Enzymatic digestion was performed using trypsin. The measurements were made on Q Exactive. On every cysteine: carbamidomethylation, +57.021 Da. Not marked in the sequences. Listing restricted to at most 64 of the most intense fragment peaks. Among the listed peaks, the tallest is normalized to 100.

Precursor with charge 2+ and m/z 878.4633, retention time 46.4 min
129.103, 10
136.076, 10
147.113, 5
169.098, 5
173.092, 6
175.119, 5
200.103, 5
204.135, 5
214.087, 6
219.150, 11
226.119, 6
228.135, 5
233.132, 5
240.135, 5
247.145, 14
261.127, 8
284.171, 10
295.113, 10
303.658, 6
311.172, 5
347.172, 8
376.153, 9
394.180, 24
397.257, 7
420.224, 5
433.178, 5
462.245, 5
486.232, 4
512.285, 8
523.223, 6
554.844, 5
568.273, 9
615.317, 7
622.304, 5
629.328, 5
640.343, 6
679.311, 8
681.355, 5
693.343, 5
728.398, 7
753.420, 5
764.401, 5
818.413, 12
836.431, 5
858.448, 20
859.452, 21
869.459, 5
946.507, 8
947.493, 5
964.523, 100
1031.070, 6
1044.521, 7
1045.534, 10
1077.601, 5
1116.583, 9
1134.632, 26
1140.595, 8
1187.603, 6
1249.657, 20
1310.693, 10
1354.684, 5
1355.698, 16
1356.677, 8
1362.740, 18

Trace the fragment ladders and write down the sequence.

The precursor ion (m/z 878.4633, charge 2+) has a neutral mass of 1754.912 Da.

y series from the C-terminal end, starting value H2O + H+ (19.018):
y1 147.113: +128.095 = K
y2 284.171: +137.058 = H
y3 397.257: +113.086 = L/I
y4 512.285: +115.028 = D
y5 640.343: +128.058 = Q
y6 753.420: +113.077 = L/I
y8 964.523: +211.103 = a gap that could be N + P
y9 1077.601: +113.078 = L/I
y10 1134.632: +57.031 = G
y11 1249.657: +115.025 = D
y12 1362.740: +113.083 = L/I
From the final y ion to the whole peptide (MH+): 393.18 = a stretch that the mass alone does not identify

b ladder, starting at 1.007 for a proton, read from the N-terminus:
b2 247.145: +246.138 = a gap that could be F + V
b3 394.180: +147.035 = M(+15.99)
b(n) 679.311: +285.131 = a gap that could be E + R, or V + W
b(n) 1116.583: +437.272 = a stretch that the mass alone does not identify

Reading, N- to C-terminus: [246.138 Da]M[+15.9949]LDGL[211.103 Da]LQDLHK (unresolved stretches are given as masses). Each L may be isoleucine.

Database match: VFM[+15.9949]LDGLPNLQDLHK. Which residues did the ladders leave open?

Gap 246.138 -> VF (246.137)
Gap 211.103 -> PN (211.096)
Total: 1754.903 Da calculated, 1754.912 Da from the precursor.

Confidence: 99%
Ions assigned: y1 = 147.113 | y2 = 284.171 | y3 = 397.257 | y4 = 512.285 | y5 = 640.343 | y6 = 753.420 | y8 = 964.523 | y9 = 1077.601 | y10 = 1134.632 | y11 = 1249.657 | y12 = 1362.740 | b2 = 247.145 | b3 = 394.180 | b6 = 679.311 | b10 = 1116.583 | y1-H2O = 129.103 | y8-H2O = 946.507 | y8-NH3 = 947.493 | b6-CH4SO = 615.317 | b7-CH4SO = 728.398 | a2 = 219.150 | prec-H2O++ = 869.459 | int NL = 228.135 | int M[+15.9949]L-CO = 233.132 | int M[+15.9949]L = 261.127 | int FM[+15.9949] = 295.113 | int M[+15.9949]LD = 376.153 | int M[+15.9949]LDG = 433.178 | int FM[+15.9949]LD = 523.223 | int PNLQD = 568.273 | int PNLQDL = 681.355